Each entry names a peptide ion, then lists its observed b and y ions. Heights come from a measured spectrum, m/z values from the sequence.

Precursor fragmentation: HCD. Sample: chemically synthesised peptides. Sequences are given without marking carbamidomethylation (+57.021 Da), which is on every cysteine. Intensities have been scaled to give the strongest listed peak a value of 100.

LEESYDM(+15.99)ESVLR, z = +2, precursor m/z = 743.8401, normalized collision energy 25
175.12	18	y1
243.13	100	b2
288.20	23	y2
372.18	30	b3
387.27	10	y3
433.21	3	y7++
459.21	12	b4
474.30	21	y4
514.74	11	y8++
558.26	9	y9++
603.35	18	y5
622.27	5	b5
622.78	33	y10++
687.30	12	y11++
737.30	5	b6
750.38	22	y6
865.41	61	y7
884.33	2	b7
1013.38	3	b8
1028.47	44	y8
1100.41	2	b9
1115.50	73	y9
1199.48	2	b10
1244.55	73	y10
1312.56	2	b11
1373.59	8	y11

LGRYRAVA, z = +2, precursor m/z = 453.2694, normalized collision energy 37
171.11	18	b2
189.12	22	y2
323.69	93	b5++
327.21	18	b3
359.21	22	b6++
368.22	100	y6++
396.73	20	y7++
408.75	11	b7++
416.26	11	y4
490.28	7	b4
579.32	60	y5

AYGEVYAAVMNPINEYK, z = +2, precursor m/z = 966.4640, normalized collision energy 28
147.11	8	y1
235.11	24	b2
292.13	22	b3
310.18	17	y2
421.17	41	b4
439.22	8	y3
520.24	41	b5
553.26	32	y4
683.30	20	b6
754.34	21	b7
763.40	89	y6
825.38	20	b8
877.44	59	y7
924.45	20	b9
1008.48	100	y8
1107.55	77	y9
1178.59	100	y10
1249.62	87	y11
1412.69	93	y12
1511.76	11	y13

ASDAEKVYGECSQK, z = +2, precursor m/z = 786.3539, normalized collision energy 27
147.11	9	y1
159.08	2	b2
274.10	11	b3
275.17	4	y2
345.14	15	b4
362.20	13	y3
474.18	30	b5
522.23	20	y4
549.77	11	y9++
602.28	18	b6
605.76	3	b11++
614.29	7	y10++
649.81	29	y11++
651.28	4	y5
701.35	65	b7
707.32	21	y12++
708.30	53	y6
750.84	18	y13++
864.41	33	b8
871.36	100	y7
921.43	3	b9
970.43	67	y8
1050.47	17	b10
1098.52	35	y9
1210.50	4	b11
1227.57	13	y10
1425.60	5	b13

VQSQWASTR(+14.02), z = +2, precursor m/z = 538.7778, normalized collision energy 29
189.13	5	y1
228.13	30	b2
290.18	1	y2
315.17	5	b3
377.21	9	y3
425.21	2	y7++
448.25	18	y4
489.24	4	y8++
634.33	28	y5
762.39	13	y6
849.42	100	y7
977.48	1	y8

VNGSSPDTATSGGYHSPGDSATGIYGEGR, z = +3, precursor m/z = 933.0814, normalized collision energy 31
136.07	3	imm(Y)
175.12	3	y1
214.12	37	b2
232.14	17	y2
271.14	20	b3
358.17	5	b4
418.20	16	y4
445.20	3	b5
581.27	23	y5
640.30	11	y13++
683.82	2	y14++
694.35	3	y6
751.37	19	y7
752.34	9	y15++
808.35	2	b17++
852.42	15	y8
862.39	8	y17++
890.90	8	y18++
923.46	7	y9
934.41	17	y19++
984.94	28	y20++
1010.49	45	y10
1020.46	18	y21++
1070.98	34	y22++
1125.52	5	y11
1128.49	17	y23++
1131.49	2	b13
1177.02	100	y24++
1182.54	8	y12
1220.54	24	y25++
1264.05	8	y26++
1279.59	94	y13
1283.55	6	b27++
1292.56	24	y27++
1349.58	7	y28++
1366.62	41	y14
1503.68	15	y15
1723.77	2	y17
1780.79	3	y18
1867.82	3	y19
1968.87	2	y20

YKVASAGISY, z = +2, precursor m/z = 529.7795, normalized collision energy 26
182.08	72	y1
269.11	100	y2
292.17	10	b2
382.20	2	y3
391.23	4	b3
395.73	2	b8++
439.24	10	b9++
462.27	9	b4
510.26	2	y5
549.30	4	b5
597.29	5	y6
620.34	7	b6
677.36	18	b7
767.39	4	y8
790.45	52	b8
877.48	31	b9
895.49	2	y9

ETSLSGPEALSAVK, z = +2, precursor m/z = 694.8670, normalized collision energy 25
147.11	6	y1
231.10	10	b2
246.18	11	y2
317.22	4	y3
318.13	13	b3
404.25	9	y4
407.74	4	y8++
431.21	7	b4
436.25	2	y9++
479.76	5	y10++
517.33	7	y5
518.25	7	b5
536.31	4	y11++
575.27	2	b6
579.82	7	y12++
588.37	6	y6
630.35	2	y13++
717.41	2	y7
814.47	38	y8
871.49	83	y9
958.52	100	y10
1071.60	14	y11
1158.64	21	y12
1242.62	1	b13

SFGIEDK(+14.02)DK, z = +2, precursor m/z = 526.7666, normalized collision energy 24
147.11	7	y1
235.11	30	b2
292.13	26	b3
381.21	4	y6++
404.25	13	y3
405.21	7	b4
409.72	50	y7++
483.25	23	y8++
519.28	13	y4
534.26	2	b5
648.32	43	y5
649.28	7	b6
761.40	11	y6
818.43	100	y7
906.42	12	b8

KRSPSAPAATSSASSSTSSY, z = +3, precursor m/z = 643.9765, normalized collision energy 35
182.08	100	y1
269.11	70	y2
285.20	2	b2
314.18	4	b6++
356.15	7	y3
362.71	6	b7++
372.24	2	b3
398.23	15	b8++
433.75	18	b9++
484.27	11	b10++
527.79	9	b11++
556.32	2	b5
571.30	15	b12++
606.82	26	b13++
627.36	24	b6
650.34	21	b14++
693.85	14	b15++
737.37	9	b16++
787.89	7	b17++
795.45	8	b8
831.41	8	b18++
866.48	12	b9
874.92	5	b19++
967.53	3	b10
1054.56	2	b11
1141.60	2	b12
1212.63	2	b13

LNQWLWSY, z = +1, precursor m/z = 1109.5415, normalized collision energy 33
228.13	23	b2
356.19	100	b3
455.19	7	y3
542.27	74	b4
655.36	39	b5
841.44	15	b6
928.47	8	b7

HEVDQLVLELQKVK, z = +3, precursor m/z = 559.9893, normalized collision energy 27
147.11	10	y1
246.18	5	y2
267.11	8	b2
305.14	9	b5++
308.21	3	y5++
361.68	21	b6++
366.18	3	b3
372.73	4	y6++
374.28	7	y3
411.21	19	b7++
429.28	26	y7++
467.75	7	b8++
478.81	12	y8++
481.20	8	b4
502.33	12	y4
532.27	5	b9++
535.35	3	y9++
599.38	3	y10++
609.26	79	b5
615.42	30	y5
656.90	2	y11++
706.43	12	y12++
722.35	100	b6
744.46	50	y6
766.43	11	b13++
770.95	14	y13++
821.42	43	b7
857.55	96	y7
934.50	6	b8
956.61	23	y8
1063.54	6	b9
1069.70	2	y9
1176.63	2	b10
1304.68	2	b11

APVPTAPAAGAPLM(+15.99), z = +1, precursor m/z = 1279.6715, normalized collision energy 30
268.17	12	b3
376.19	100	y3
447.23	13	y4
466.27	16	b5
504.25	11	y5
537.30	34	b6
646.32	11	y7
705.39	17	b8
743.38	82	y8
776.43	21	b9
814.41	17	y9
833.45	18	b10
904.49	64	b11
1012.51	39	y11